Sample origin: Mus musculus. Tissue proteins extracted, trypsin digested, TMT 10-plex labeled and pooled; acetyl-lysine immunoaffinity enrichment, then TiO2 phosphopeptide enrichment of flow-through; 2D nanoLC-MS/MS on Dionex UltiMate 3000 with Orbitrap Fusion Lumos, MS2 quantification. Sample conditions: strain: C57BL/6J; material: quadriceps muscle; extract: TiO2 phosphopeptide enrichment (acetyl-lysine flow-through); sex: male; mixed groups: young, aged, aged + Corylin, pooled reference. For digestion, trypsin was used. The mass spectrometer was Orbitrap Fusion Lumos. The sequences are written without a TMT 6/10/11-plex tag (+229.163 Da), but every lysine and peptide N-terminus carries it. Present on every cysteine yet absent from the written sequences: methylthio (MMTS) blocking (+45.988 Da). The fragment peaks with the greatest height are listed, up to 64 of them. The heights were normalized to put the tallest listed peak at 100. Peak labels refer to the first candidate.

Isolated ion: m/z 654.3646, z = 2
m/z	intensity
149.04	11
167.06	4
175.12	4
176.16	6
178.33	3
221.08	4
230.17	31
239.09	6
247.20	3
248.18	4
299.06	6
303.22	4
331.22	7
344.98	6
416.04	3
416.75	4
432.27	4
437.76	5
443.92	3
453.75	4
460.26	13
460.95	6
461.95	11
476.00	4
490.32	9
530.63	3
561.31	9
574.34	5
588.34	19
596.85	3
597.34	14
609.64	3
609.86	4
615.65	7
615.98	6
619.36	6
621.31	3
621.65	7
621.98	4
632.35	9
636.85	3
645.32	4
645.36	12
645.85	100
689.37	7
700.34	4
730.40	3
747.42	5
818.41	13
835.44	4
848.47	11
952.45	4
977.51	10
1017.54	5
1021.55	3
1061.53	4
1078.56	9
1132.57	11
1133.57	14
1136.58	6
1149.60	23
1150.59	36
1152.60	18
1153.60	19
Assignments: 490.32 y2+ | 619.36 y3+ | 747.42 y4+ | 848.47 y5+ | 977.51 y6+ | 331.22 b1+ | 460.26 b2+ | 561.31 b3+ | 689.37 b4+ | 818.41 b5+ | 588.34 b6++ | 730.40 y4-NH3+ | 303.22 a1+ | 432.27 a2+ | 645.36 p-H2O++ | 645.85 p-NH3++ | 230.17 intact tag
Candidates:
  TETQEKN (0.99)
Matched intensity: 44%
Cleavages seen: 6 of 6
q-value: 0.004
Measured neutral mass: 1306.715 Da